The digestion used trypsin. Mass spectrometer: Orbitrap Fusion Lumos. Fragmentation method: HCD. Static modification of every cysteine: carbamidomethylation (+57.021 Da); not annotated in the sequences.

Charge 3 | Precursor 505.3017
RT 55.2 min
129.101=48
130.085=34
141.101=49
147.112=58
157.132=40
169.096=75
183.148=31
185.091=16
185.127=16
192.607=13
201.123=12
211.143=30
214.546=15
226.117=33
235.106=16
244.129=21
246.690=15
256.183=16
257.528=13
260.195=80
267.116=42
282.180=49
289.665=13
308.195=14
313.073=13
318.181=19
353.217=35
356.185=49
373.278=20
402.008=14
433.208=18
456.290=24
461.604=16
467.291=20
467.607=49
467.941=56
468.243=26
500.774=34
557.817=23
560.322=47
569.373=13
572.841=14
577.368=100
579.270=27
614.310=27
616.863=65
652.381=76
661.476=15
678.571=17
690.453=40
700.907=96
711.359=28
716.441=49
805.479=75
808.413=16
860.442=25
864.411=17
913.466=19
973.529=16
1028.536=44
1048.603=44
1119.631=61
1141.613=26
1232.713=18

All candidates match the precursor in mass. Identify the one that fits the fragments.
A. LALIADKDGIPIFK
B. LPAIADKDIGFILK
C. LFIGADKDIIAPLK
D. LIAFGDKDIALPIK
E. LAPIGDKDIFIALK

B, LPAIADKDIGFILK.

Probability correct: 0.99
Ion assignments: 129.101 = y1-H2O, 130.085 = y1-NH3, 141.101 = int PA-CO, 147.112 = y1, 157.132 = int AI-CO, 169.096 = int PA, 183.148 = a2, 185.127 = int AI, 211.143 = b2, 244.129 = int DK, 260.195 = y2, 282.180 = b3, 318.181 = int IGF, 353.217 = int PAIA, 373.278 = y3, 433.208 = int DIGF, 467.291 = y8++, 467.607 = y13+++, 467.941 = y13+++ iso1, 468.243 = int PAIAD, 560.322 = y10++, 577.368 = y5, 616.863 = y11++, 652.381 = y12++, 690.453 = y6, 700.907 = y13++, 805.479 = y7, 1048.603 = y9, 1119.631 = y10, 1141.613 = b11, 1232.713 = y11